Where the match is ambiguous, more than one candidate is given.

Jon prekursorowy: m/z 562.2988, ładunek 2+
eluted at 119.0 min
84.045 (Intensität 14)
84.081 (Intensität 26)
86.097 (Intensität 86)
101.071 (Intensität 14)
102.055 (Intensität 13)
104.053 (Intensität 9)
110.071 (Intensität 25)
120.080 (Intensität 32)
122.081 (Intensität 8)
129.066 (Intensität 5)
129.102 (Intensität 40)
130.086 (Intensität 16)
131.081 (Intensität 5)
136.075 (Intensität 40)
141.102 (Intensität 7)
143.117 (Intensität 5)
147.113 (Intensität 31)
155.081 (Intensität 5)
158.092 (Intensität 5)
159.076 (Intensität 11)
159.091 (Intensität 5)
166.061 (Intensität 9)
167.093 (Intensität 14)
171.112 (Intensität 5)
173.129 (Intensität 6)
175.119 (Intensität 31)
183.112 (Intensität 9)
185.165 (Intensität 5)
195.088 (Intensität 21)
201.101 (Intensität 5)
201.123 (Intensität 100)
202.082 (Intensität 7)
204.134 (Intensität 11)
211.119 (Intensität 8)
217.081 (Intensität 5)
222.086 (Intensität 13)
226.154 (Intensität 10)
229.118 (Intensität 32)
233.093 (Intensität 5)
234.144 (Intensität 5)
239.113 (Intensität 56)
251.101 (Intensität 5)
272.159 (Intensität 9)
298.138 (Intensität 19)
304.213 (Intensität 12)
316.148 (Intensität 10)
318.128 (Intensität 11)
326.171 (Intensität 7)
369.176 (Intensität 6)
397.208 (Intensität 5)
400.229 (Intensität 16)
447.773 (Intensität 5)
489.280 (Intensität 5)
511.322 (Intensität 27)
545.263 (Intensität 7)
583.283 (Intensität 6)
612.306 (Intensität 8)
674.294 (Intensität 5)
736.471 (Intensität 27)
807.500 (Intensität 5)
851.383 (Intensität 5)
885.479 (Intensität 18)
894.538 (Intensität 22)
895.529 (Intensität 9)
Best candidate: THPEVAWVGK
Posterior probability: 0.70
Alternatives: something unlisted (prob. 0.30)
Fragment assignments:
  147.113 y1
  204.134 y2
  489.280 y4
  885.479 y8
  239.113 b2
  129.102 y1-H2O
  130.086 y1-NH3
  211.119 a2
  84.045 imm. E-H2O
  84.081 imm. K-NH3
  102.055 imm. E
  110.071 imm. H
  159.091 imm. W

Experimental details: Species in the dataset: Callithrix jacchus and Mus musculus. Sample details: health: normal; time: adult; extract: postsynaptic density fraction. Enzyme used for proteolysis: trypsin. The instrument was Q Exactive HF-X, and the fragmentation method was HCD.